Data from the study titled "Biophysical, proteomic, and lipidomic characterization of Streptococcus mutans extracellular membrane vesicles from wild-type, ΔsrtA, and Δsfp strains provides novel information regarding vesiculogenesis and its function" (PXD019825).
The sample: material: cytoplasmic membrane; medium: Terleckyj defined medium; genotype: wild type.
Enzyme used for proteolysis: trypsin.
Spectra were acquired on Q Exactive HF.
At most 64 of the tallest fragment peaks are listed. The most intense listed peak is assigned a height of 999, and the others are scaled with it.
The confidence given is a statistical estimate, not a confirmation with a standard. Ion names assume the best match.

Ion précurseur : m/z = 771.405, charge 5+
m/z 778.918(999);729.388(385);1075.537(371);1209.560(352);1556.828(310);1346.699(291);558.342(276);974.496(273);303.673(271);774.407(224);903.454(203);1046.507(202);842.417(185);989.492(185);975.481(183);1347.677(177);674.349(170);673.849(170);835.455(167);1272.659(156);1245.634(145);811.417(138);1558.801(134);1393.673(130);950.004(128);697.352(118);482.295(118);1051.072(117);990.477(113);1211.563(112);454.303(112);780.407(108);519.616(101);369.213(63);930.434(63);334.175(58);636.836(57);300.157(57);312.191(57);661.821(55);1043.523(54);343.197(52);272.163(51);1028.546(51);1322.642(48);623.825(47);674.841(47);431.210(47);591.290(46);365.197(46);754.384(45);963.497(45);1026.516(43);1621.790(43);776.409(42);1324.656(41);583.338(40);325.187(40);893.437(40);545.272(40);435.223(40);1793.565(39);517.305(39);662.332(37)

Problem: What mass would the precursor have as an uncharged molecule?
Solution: Result 3851.989 Da; calc: (m/z − 1.00728) × 5.

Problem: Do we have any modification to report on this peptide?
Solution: Negative.

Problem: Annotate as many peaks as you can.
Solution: 272.163 (int. GLT) | 300.157 (int. ALD) | 312.191 (int. PIT) | 325.187 (int. LTQ-H2O) | 334.175 (b3) | 343.197 (int. LTQ) | 369.213 (int. PITG) | 435.223 (b4) | 482.295 (int. PITGL) | 519.616 (y15 3+) | 545.272 (b5-H2O) | 558.342 (y5) | 661.821 (b12 2+) | 673.849 (y13 2+) | 674.349 (y13 2+ M+1) | 697.352 (b13 2+) | 774.407 (y7) | 778.918 (y15 2+) | 811.417 (b15 2+) | 835.455 (y16 2+) | 842.417 (b8) | 903.454 (y8) | 950.004 (y18 2+) | 974.496 (y9) | 989.492 (b9) | 1046.507 (b10) | 1075.537 (y10) | 1209.560 (b11) | 1245.634 (y12) | 1322.642 (b12) | 1324.656 (b25-NH3 2+) | 1346.699 (y13) | 1393.673 (b13) | 1556.828 (y15) | 1621.790 (b15)

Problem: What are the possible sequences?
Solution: SFVTQHAAFGYLALDYGLTQIPITGLTAESEPSAKR
Confidence in the match: 0.99

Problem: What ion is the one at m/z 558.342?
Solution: The ion at m/z 558.342 is y5, corresponding to the last 5 residues (PSAKR), charge 1+.

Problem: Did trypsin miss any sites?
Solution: 1, on the C-terminal side of K35.